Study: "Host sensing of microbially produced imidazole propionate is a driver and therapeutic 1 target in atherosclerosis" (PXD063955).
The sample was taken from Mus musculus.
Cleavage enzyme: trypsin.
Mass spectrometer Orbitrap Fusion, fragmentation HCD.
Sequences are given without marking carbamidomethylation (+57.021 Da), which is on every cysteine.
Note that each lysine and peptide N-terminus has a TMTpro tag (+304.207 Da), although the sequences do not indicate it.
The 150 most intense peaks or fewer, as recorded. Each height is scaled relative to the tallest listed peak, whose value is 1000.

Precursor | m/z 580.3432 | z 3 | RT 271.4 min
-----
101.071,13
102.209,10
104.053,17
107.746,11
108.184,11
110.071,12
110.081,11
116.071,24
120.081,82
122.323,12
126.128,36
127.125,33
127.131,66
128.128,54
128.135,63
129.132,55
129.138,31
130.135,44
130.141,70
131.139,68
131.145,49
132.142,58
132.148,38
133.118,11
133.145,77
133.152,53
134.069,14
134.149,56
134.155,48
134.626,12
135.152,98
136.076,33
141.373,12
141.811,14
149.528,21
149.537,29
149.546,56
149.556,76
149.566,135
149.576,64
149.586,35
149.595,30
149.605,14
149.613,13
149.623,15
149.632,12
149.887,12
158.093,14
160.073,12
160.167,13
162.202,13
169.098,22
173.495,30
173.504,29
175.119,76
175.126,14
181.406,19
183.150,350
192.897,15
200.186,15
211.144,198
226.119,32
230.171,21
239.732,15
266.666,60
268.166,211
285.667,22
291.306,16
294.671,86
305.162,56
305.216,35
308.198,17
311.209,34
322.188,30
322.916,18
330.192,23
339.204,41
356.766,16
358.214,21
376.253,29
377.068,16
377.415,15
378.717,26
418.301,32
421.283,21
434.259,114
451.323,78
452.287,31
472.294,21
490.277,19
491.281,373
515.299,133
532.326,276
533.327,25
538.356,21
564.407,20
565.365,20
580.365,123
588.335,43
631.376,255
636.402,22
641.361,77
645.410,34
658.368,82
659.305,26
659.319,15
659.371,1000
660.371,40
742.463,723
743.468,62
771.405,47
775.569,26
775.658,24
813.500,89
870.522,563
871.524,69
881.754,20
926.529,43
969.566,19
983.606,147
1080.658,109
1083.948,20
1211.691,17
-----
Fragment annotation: y1 +R = 175.119, y2 +F = 322.188, y4 +PI = 532.326, y4²⁺ = 266.666, y5 +L = 645.410, y6 +P = 742.463, y7 +A = 813.500, y8 +G = 870.522, y9 +L = 983.606, y10 +P = 1080.658, b1 +E = 434.259, b2 +G = 491.281, b3 +P = 588.335, b4 +A = 659.371, b7 +PLG = 926.529, y1-NH3 = 158.093, y2-NH3 = 305.162, y4-NH3 = 515.299, b4-H2O = 641.361, a4 = 631.376, internal PA = 169.098, internal PL-CO = 183.150, internal PL = 211.144, internal GPA = 226.119, internal PLG = 268.166, internal PLP = 308.198, internal APLG = 339.204, internal PIF = 358.214, internal PLPI = 421.283, F immonium = 120.081, whole tag = 305.216, tag reporter = 126.128, tag reporter = 127.125, tag reporter = 127.131, tag reporter = 128.128, tag reporter = 128.135, tag reporter = 129.132, tag reporter = 129.138, tag reporter = 130.135, tag reporter = 130.141, tag reporter = 131.139, tag reporter = 131.145, tag reporter = 132.142, tag reporter = 132.148, tag reporter = 133.145, tag reporter = 133.152, tag reporter = 134.149, tag reporter = 134.155, tag reporter = 135.152, y4 isotope = 533.327, b4 isotope = 660.371, y6 isotope = 743.468, y8 isotope = 871.524
Best match: EGPAPLGAPLPIFR, probability 0.99
Modified residues: only the fixed ones
Chemical formula: C76[13C]7H132N18[15N]2O20
Calculated monoisotopic mass: 1738.0102 Da
Precursor error: -1.4 ppm
Bond coverage: 12 of 13
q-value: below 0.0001
Protein: Fatty acid desaturase 3 (Fads3, Q9JJE7)
Location: 15-28
Species: Mus musculus
Observed mass: 1738.008 Da